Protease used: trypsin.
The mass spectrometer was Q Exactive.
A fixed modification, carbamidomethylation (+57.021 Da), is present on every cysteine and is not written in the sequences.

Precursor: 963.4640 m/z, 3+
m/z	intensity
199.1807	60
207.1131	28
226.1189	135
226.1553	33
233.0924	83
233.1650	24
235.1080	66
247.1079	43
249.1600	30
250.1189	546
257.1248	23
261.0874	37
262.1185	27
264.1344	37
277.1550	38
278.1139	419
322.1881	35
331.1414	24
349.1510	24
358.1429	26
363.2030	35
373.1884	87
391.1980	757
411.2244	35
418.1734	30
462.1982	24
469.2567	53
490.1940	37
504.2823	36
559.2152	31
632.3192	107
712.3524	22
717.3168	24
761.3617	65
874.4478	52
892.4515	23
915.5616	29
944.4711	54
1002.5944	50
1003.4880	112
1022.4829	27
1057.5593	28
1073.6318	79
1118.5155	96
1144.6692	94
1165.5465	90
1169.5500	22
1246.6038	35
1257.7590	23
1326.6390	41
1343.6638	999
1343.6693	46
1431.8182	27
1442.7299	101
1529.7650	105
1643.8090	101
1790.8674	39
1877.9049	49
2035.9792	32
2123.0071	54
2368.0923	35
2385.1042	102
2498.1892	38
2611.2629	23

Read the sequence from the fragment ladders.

Since the precursor at m/z 963.4640 has charge 3+, its neutral mass is 2887.370 Da.

y series, reading in from the C-terminus, initial value water plus a proton (19.018):
y2 322.1881: +303.1703 = maybe F + R; order not shown
y3 469.2567: +147.0686 = F
y4 632.3192: +163.0625 = Y
y5 761.3617: +129.0425 = E
y6 874.4478: +113.0861 = L/I
y7 1003.4880: +129.0402 = E
y8 1118.5155: +115.0275 = D
y9 1246.6038: +128.0883 = K
y10 1343.6638: +97.0600 = P
y11 1442.7299: +99.0661 = V
y12 1529.7650: +87.0351 = S
y13 1643.8090: +114.0440 = N
y14 1790.8674: +147.0584 = F
y15 1877.9049: +87.0375 = S
y17 2035.9792: +158.0743 = maybe A + S, or G + T; order not shown
y18 2123.0071: +87.0279 = S
y20 2385.1042: +262.0971 = maybe D + F, or M + M; order not shown
y21 2498.1892: +113.0850 = L/I
y22 2611.2629: +113.0737 = L/I
Final y -> MH+: 277.11 = maybe N + Y; order not shown

Starting from a proton (1.007), the b series reads from the N-terminus:
b2 278.1139: +277.1066 = maybe N + Y; order not shown
b3 391.1980: +113.0841 = L/I
b4 504.2823: +113.0843 = L/I

Result: [277.1066]LL[262.0971]S[158.0743]SFNSVPKDELEYF[303.1703], incomplete where a mass is shown. Any L could be I.

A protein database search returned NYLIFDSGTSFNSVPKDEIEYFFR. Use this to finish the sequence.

Gap 277.1066 -> NY (277.106)
Gap 262.0971 -> FD (262.095)
Gap 158.0743 -> GT (158.069)
Gap 303.1703 -> FR (303.170)
Total: 2887.370 Da calculated, 2887.370 Da from the precursor.

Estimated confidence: very high
Identified fragments:
207.11 int. SF-CO
226.16 int. PK
235.11 int. SF
249.16 int. YL-CO
250.12 a2
261.09 b2-NH3
262.12 int. FN
277.16 int. YL
278.11 b2
322.19 y2
331.14 int. SFN-H2O
349.15 int. SFN
363.20 a3
373.19 b3-H2O
391.20 b3
469.26 y3
504.28 b4
632.32 y4
712.35 int. PKDEIE
761.36 y5
874.45 y6
1003.49 y7
1118.52 y8
1246.60 y9
1326.64 y10-NH3
1343.66 y10
1442.73 y11
1529.77 y12
1643.81 y13
1790.87 y14
1877.90 y15
2035.98 y17
2123.01 y18
2368.09 y20-NH3
2385.10 y20
2498.19 y21
2611.26 y22